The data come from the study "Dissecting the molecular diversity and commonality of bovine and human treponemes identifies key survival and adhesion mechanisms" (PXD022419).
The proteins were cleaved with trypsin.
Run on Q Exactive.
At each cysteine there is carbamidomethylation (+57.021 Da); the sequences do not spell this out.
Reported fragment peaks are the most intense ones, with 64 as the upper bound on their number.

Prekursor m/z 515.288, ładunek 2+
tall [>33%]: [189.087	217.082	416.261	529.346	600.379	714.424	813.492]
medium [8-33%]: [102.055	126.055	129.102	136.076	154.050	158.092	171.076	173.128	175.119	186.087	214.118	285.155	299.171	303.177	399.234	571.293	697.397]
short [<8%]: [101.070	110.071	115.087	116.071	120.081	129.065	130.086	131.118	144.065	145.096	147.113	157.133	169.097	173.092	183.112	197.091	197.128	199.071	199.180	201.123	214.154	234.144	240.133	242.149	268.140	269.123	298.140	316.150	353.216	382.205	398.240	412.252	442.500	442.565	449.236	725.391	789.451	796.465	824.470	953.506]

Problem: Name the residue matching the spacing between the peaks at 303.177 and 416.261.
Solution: The spacing of 113.084 matches leucine or isoleucine (L/I), whose residue mass is 113.084.

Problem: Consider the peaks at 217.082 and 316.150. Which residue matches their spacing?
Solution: The gap comes to 99.068. The residue that fits is valine (V), residue mass 99.068.

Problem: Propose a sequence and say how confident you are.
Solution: SEVNAILQR [99%]

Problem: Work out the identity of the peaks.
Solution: 101.070 is Q immonium; 102.055 is E immonium; 158.092 is y1-NH3; 175.119 is y1; 186.087 is internal NA; 189.087 is a2; 199.071 is b2-H2O; 214.118 is internal VN; 214.154 is internal LQ-CO; 217.082 is b2; 242.149 is internal LQ; 285.155 is internal VNA; 298.140 is b3-H2O; 299.171 is internal NAI; 303.177 is y2; 316.150 is b3; 398.240 is internal VNAI; 399.234 is y3-NH3; 412.252 is internal NAIL; 416.261 is y3; 529.346 is y4; 600.379 is y5; 697.397 is y6-NH3; 714.424 is y6; 796.465 is y7-NH3; 813.492 is y7